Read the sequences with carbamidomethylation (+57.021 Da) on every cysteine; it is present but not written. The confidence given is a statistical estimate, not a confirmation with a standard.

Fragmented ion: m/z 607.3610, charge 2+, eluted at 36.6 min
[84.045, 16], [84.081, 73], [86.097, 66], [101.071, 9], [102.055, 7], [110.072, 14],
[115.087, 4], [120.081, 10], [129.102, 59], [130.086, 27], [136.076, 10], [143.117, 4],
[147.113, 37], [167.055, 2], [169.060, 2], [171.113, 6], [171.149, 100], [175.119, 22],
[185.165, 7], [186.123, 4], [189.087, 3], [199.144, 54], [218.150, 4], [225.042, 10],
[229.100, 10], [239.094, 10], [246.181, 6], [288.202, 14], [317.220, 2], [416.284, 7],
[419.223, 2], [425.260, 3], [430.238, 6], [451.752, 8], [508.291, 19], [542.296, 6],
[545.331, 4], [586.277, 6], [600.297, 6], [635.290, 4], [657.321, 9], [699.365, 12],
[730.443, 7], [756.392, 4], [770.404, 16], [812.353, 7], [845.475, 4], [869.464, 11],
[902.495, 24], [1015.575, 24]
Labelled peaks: 171.149: a2, 84.081: Imm-K-NH3, 86.097: Imm-L/I, 129.102: y1-H2O, 199.144: b2, 147.113: y1, 130.086: y1-NH3, 902.495: y9, 1015.575: y10, 508.291: y10++, 84.045: Imm-E-H2O, 451.752: y9++, 730.443: y7, 102.055: Imm-E, 416.284: y4, 171.113: internal LG, 246.181: y2, 186.123: internal GK, 545.331: y5, 143.117: internal LG-CO, 845.475: y8, 317.220: y3
Interpretation: VVLGDGKEVAVK (prob. 0.99)
Modifications: none; Chemical formula: C54H96N14O17; Theoretical neutral mass: 1212.7078 Da; Share of listed intensity explained: 72%; Bond coverage: 9 of 11; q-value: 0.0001; Precursor neutral mass: 1212.707 Da; Order not shown by the fragments: G6-K7

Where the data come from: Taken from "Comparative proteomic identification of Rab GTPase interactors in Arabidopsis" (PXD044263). Organism of origin: Arabidopsis thaliana. Sample conditions: strain: Col-0; material: roots; treatment: naphthyl acetic acid; dose: 5 µM; time: 3 days after treatment (17 days growth); medium: 0.3x Murashige and Skoog, 1% sucrose, liquid; extract: anti-GFP co-immunoprecipitation of crosslinked microsomes. Enzyme: trypsin. The instrument used was Q Exactive.